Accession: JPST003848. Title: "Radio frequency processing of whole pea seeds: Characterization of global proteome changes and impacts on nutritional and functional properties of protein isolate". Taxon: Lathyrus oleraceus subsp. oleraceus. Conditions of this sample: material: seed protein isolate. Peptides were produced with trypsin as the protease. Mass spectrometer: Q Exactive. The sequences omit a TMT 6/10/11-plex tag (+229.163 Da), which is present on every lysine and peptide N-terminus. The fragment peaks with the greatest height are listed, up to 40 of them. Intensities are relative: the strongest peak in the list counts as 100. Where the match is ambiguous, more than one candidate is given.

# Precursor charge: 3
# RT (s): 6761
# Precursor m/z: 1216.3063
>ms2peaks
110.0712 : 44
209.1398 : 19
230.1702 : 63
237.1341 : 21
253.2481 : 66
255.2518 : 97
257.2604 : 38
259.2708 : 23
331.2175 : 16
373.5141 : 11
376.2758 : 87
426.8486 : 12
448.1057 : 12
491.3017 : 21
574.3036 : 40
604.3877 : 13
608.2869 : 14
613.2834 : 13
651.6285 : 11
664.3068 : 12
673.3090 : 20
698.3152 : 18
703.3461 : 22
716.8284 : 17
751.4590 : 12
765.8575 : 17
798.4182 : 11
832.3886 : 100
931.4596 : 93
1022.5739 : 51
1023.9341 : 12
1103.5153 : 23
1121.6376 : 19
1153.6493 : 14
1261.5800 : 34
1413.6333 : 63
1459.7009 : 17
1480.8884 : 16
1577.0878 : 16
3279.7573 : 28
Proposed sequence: TQDEEVGDGTTSVIILAGEMLHVAEAFIDK
Chance of being right: 0.90
Calculated mass: 3645.8853 Da; Precursor error: +3.2 ppm; Explained intensity: 55%; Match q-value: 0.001; Source protein: T-complex protein 1 subunit gamma (KIW84_013250, A0A9D5BJK4); Residues: 166-195; Residues the ladder does not order: Q2-D3, G7-D8, G9-T10, T11-H22, A24-A26
Assigned peaks: 376.2758 (y1), 491.3017 (y2), 604.3877 (y3), 751.4590 (y4), 1022.5739 (y7), 1121.6376 (y8), 331.2175 (b1), 574.3036 (b3), 703.3461 (b4), 832.3886 (b5), 931.4596 (b6), 1103.5153 (b8), 1261.5800 (b10), 209.1398 (int(HV-CO)), 237.1341 (int(HV)), 110.0712 (immonium H), 230.1702 (cleaved tag)